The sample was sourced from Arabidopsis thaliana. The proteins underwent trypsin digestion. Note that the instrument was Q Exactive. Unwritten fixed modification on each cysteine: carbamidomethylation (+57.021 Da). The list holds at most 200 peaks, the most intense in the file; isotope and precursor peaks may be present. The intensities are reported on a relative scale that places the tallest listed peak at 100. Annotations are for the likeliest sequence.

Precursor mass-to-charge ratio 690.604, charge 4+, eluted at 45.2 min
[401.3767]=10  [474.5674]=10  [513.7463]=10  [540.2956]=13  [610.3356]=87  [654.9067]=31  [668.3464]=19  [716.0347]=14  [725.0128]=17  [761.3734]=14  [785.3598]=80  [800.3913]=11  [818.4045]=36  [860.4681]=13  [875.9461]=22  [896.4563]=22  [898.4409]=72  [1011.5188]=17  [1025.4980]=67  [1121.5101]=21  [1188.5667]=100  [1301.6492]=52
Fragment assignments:
540.2956,y4
668.3464,y5
896.4563,y7
1025.4980,y8
1188.5667,y9
1301.6492,y10
761.3734,y12^2+
818.4045,y13^2+
785.3598,b8
898.4409,b9
1011.5188,b10
Best hit: GHGVFDTALIINGYLYELDQHLDR
Estimated probability: 90%
Formula: C125H187N33O38 | Calculated mass: 2758.3715 Da | Bonds covered: 11 of 23 | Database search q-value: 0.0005 | Order not shown by the fragments: G1-A8, G13-Y14, L18-D19, H21-R24